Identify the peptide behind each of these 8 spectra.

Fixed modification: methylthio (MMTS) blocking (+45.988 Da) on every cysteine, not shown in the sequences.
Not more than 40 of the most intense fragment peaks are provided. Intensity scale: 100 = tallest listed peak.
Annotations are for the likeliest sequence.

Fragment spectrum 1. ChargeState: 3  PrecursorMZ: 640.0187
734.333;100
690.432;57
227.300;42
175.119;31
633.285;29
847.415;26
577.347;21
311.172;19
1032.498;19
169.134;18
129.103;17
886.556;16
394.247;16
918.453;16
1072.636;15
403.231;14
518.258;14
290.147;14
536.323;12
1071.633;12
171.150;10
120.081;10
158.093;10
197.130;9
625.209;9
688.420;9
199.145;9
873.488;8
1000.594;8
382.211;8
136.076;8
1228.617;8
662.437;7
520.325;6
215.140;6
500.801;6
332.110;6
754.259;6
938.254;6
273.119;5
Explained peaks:
175.119,y1
290.147,y2
403.231,y3
518.258,y4
633.285,y5
734.333,y6
847.415,y7
918.453,y8
1032.498,y9
1228.617,y11
199.145,b2
520.325,b5
577.347,b6
690.432,b7
394.247,b8++
886.556,b9
1000.594,b10
500.801,b10++
1071.633,b11
536.323,b11++
158.093,y1-NH3
273.119,y2-NH3
171.150,a2
662.437,a7
169.134,internal PV-CO
197.130,internal PV
215.140,internal IT
311.172,internal PVN
332.110,internal TDD
382.211,internal PVNA
1072.636,b11 isotope
Top hit: VVALHGIPVNAITDDIDR
Assignment confidence: 99%
Neutral mass: 1917.034 Da
Order taken from the database: A3-H5

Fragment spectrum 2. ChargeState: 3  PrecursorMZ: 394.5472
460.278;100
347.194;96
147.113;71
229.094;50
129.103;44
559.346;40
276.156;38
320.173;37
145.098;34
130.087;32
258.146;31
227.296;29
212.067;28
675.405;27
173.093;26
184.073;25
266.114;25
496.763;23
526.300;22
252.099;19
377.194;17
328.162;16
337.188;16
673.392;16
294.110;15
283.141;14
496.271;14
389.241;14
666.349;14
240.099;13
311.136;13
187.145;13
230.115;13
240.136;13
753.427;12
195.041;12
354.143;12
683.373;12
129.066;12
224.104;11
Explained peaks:
147.113,y1
276.156,y2
389.241,y3
526.300,y4
753.427,y6
337.188,y8+++
173.093,b2
129.103,y1-H2O
130.087,y1-NH3
258.146,y2-H2O
496.271,y8-H2O++
496.763,y8-NH3++
283.141,b3-H2O
145.098,a2
Top hit: ATQQNIHLEK
Assignment confidence: 99%
From protein: Vacuolar-sorting protein BRO1 (BRO1, F4HXZ1)
Position in protein: 112-121
Species: Arabidopsis thaliana
Neutral mass: 1180.620 Da
Order taken from the database: A1-T2, N5-I6

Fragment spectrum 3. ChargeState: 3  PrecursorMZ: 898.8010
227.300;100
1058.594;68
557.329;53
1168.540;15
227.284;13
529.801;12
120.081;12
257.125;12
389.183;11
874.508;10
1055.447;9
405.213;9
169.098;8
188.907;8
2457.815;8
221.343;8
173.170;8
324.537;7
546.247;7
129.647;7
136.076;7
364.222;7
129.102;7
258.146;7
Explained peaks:
557.329,y5
874.508,y8
1058.594,y10
529.801,y10++
258.146,b2
405.213,b3
1055.447,b8
1168.540,b9
129.102,y1-H2O
169.098,internal PA
257.125,internal GQA
389.183,internal PSGF
120.081,Imm-F
Top hit: EKFEFENMIVGQAIPSGFIPAIEK
Assignment confidence: 90%
Neutral mass: 2693.381 Da
Order taken from the database: E1-K2, E4-M8, V10-I14, P15-S16, G17-I19, P20-K24

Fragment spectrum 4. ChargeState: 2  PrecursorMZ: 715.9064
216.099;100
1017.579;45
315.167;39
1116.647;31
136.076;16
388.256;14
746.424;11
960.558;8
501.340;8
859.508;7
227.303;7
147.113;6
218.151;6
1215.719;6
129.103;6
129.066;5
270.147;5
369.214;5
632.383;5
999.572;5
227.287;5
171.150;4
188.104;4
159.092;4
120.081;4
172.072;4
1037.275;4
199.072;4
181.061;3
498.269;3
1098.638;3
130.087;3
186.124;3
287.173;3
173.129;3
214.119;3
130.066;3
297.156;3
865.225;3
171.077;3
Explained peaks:
147.113,y1
218.151,y2
388.256,y4
501.340,y5
632.383,y6
746.424,y7
859.508,y8
960.558,y9
1017.579,y10
1116.647,y11
1215.719,y12
216.099,b2
315.167,b3
129.103,y1-H2O
130.087,y1-NH3
999.572,y10-H2O
1098.638,y11-H2O
199.072,b2-NH3
297.156,b3-H2O
188.104,a2
287.173,a3
186.124,internal NV-CO
214.119,internal NV
Top hit: TNVVGTLNMLGLAK
Assignment confidence: 99%
Neutral mass: 1429.798 Da
Order taken from the database: T1-N2, G11-L12

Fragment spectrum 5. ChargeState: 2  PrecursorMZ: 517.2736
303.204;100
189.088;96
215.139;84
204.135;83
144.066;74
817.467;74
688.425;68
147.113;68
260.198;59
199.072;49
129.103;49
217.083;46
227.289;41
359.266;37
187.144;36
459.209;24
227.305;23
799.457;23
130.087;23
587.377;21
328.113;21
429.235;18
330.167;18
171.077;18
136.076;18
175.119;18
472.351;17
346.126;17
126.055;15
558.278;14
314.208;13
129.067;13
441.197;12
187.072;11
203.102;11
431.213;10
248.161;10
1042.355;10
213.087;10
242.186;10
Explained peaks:
147.113,y1
260.198,y2
359.266,y3
472.351,y4
587.377,y5
688.425,y6
817.467,y7
217.083,b2
346.126,b3
129.103,y1-H2O
130.087,y1-NH3
242.186,y2-H2O
799.457,y7-H2O
199.072,b2-H2O
328.113,b3-H2O
189.088,a2
330.167,internal TDI
429.235,internal TDIV
459.209,internal ETDI
Top hit: DTETDIVLK
Assignment confidence: 99%
Neutral mass: 1032.533 Da
Order taken from the database: D1-T2

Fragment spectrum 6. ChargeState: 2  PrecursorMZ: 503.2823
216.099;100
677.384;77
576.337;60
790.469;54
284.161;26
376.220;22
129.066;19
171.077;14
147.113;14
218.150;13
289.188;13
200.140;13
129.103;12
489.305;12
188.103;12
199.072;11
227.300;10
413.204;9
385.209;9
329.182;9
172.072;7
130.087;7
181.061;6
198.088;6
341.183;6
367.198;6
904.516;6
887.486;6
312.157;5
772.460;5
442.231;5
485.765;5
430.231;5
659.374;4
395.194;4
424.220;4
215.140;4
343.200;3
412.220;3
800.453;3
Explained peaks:
147.113,y1
218.150,y2
289.188,y3
376.220,y4
489.305,y5
576.337,y6
677.384,y7
790.469,y8
904.516,y9
216.099,b2
329.182,b3
430.231,b4
129.103,y1-H2O
130.087,y1-NH3
200.140,y2-H2O
659.374,y7-H2O
772.460,y8-H2O
887.486,y9-NH3
198.088,b2-H2O
199.072,b2-NH3
312.157,b3-NH3
412.220,b4-H2O
413.204,b4-NH3
188.103,a2
215.140,internal LT
343.200,internal LSAA
Top hit: TNLTSLSAAK
Assignment confidence: 99%
Neutral mass: 1004.550 Da
Order taken from the database: none

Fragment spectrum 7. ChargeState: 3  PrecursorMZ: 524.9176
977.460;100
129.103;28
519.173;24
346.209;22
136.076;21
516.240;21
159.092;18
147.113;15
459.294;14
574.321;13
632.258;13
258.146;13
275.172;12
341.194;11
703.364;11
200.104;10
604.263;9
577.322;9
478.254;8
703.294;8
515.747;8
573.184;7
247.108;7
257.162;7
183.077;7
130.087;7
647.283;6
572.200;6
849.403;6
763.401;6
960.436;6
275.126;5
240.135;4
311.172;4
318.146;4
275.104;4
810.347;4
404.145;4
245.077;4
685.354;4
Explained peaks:
147.113,y1
341.194,y3
478.254,y4
577.322,y5
763.401,y6
647.283,b6
810.347,b7
129.103,y1-H2O
130.087,y1-NH3
136.076,Imm-Y
159.092,Imm-W
Top hit: KNSMADYWVHHGK
Assignment confidence: 99%
Neutral mass: 1571.731 Da
Order taken from the database: K1-D6, H11-G12

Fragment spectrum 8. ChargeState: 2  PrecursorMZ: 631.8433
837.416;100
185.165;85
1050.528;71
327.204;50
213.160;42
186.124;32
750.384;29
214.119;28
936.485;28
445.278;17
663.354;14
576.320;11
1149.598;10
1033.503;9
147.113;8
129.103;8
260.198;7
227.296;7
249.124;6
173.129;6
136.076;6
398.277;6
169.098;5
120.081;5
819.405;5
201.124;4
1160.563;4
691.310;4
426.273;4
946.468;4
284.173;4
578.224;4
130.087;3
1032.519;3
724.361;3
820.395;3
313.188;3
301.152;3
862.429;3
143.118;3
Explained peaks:
147.113,y1
260.198,y2
445.278,y4
576.320,y5
663.354,y6
750.384,y7
837.416,y8
936.485,y9
1050.528,y10
1149.598,y11
213.160,b2
327.204,b3
426.273,b4
129.103,y1-H2O
130.087,y1-NH3
819.405,y8-H2O
820.395,y8-NH3
1032.519,y10-H2O
1033.503,y10-NH3
185.165,a2
398.277,a4
186.124,internal VN-CO
214.119,internal VN
301.152,internal NVS
313.188,internal VNV
Top hit: IVNVSSSMGQLK
Assignment confidence: 99%
Neutral mass: 1261.672 Da
Order taken from the database: G9-Q10

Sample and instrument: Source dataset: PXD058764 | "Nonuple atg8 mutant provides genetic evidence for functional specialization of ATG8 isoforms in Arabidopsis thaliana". The sample was sourced from Arabidopsis thaliana. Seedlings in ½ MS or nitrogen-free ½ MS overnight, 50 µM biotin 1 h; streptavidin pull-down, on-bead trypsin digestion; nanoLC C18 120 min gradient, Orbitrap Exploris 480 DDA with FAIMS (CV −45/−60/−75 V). Conditions of this sample: strain: Col-0; material: seedlings, 7-day-old; extract: streptavidin pull-down of biotinylated proteins, on-bead trypsin digest. Digestion of the proteins employed trypsin. Setup: Orbitrap Exploris 480, HCD.